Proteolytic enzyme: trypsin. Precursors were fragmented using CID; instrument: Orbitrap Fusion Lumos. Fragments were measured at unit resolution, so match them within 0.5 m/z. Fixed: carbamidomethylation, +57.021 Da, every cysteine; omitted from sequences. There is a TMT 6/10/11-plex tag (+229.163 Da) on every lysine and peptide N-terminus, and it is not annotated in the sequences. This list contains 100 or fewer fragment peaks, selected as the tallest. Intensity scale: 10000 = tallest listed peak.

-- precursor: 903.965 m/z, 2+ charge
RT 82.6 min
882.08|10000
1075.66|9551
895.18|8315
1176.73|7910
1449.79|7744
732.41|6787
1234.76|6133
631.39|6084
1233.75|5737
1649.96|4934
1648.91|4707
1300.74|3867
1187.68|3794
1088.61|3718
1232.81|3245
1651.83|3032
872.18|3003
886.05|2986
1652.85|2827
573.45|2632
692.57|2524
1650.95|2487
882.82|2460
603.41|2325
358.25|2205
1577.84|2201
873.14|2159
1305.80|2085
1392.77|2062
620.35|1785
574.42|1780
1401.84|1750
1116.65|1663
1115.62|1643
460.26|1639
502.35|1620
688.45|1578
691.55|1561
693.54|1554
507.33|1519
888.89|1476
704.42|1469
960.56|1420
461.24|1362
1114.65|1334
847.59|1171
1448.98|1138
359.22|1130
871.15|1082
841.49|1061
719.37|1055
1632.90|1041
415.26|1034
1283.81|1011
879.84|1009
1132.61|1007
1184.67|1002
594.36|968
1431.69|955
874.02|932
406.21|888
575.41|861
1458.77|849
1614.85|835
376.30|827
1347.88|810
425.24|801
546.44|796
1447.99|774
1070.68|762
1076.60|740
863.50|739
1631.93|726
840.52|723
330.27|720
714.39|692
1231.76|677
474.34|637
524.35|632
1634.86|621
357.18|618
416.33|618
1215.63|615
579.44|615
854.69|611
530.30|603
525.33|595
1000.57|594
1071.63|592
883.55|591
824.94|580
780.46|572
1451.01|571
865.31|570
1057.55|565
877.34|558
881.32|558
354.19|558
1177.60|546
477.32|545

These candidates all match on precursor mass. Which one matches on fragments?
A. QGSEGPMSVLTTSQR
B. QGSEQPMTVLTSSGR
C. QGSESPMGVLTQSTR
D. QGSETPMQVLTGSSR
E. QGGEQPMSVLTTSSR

D. b and y ions matched: 11 for A, 18 for B, 10 for C, 22 for D and 8 for E.

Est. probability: 99%
Identified fragments: y4+ = 406.21; y5+ = 507.33; y6+ = 620.35; y7+ = 719.37; y8+ = 847.59; y10+ = 1075.66; y11+ = 1176.73; y12+ = 1305.80; y13+ = 1392.77; y14+ = 1449.79; b1+ = 358.25; b2+ = 415.26; b3+ = 502.35; b4+ = 631.39; b5+ = 732.41; b7+ = 960.56; b8+ = 1088.61; b9+ = 1187.68; b10+ = 1300.74; b11+ = 1401.84; b12+ = 1458.77; b14+ = 1632.90; y10-H2O+ = 1057.55; b5-H2O+ = 714.39; b8-H2O+ = 1070.68; b10-NH3+ = 1283.81; b14-H2O+ = 1614.85; a1+ = 330.27; a3+ = 474.34; a5+ = 704.42; a4+ or y6-NH3+ = 603.41; prec-H2O++ = 895.18; y10+ isotope = 1076.60; y11+ isotope = 1177.60